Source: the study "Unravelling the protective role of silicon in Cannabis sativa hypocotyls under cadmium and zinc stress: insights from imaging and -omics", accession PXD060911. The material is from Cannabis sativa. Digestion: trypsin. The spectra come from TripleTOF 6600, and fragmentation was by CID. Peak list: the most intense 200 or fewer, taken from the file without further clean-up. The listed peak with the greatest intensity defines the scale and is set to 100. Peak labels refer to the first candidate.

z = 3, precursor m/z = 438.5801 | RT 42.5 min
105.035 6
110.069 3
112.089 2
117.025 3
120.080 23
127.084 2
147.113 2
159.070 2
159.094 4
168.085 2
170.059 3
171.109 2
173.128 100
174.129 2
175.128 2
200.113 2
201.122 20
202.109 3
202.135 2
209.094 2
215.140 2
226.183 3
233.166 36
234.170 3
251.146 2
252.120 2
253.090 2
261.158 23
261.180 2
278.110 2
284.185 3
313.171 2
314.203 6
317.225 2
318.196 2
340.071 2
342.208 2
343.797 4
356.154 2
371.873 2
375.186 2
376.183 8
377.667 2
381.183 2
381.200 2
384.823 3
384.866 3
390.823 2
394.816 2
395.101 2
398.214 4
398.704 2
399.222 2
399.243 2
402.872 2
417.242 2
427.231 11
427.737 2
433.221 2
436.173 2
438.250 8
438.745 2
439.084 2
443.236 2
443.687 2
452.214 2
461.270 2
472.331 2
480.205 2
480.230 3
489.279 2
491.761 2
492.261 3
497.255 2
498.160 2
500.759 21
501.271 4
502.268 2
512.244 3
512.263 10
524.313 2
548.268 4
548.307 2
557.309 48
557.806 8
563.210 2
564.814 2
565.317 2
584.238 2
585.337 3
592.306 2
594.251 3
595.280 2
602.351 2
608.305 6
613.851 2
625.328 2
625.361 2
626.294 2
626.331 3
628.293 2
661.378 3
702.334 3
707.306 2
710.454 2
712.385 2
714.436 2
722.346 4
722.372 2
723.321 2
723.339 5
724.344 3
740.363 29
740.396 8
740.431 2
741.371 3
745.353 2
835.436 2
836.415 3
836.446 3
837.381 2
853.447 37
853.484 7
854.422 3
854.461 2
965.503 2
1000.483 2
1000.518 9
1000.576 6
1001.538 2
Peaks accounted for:
| m/z | ion |
|---|---|
| 147.113 | y1 +K |
| 261.158 | y2 +N |
| 398.214 | y3 +H |
| 512.263 | y4 +N |
| 625.328 | y5 +L |
| 313.171 | y5²⁺ |
| 740.363 | y6 +D |
| 853.447 | y7 +L |
| 427.231 | y7²⁺ |
| 1000.518 | y8 +F |
| 500.759 | y8²⁺ |
| 557.309 | y9²⁺ +I |
| 371.873 | y9³⁺ |
| 613.851 | y10²⁺ +L |
| 201.122 | b2 +SL |
| 314.203 | b3 +I |
| 461.270 | b4 +F |
| 381.183 | y3-NH3 |
| 608.305 | y5-NH3 |
| 722.346 | y6-H2O |
| 723.339 | y6-NH3 |
| 835.436 | y7-H2O |
| 836.415 | y7-NH3 |
| 491.761 | y8-H2O²⁺ |
| 548.307 | y9-H2O²⁺ |
| 173.128 | a2 |
| 376.183 | int. FLD |
| 110.069 | imm(H) |
| 120.080 | imm(F) |
| 174.129 | a2 13C |
| 399.222 | y3 13C |
| 427.737 | y7²⁺ 13C |
| 557.806 | y9²⁺ 13C |
| 724.344 | y6-NH3 13C |
| 741.371 | y6 13C |
Top candidate: SLIFLDLNHNK - confident
Monoisotopic mass: 1312.7139 Da | Error: +3.4 ppm | Share of listed intensity explained: 62% | Backbone bonds with an ion: 10 of 10 | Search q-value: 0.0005 | Measured neutral mass: 1312.718 Da | Order not shown by the fragments: none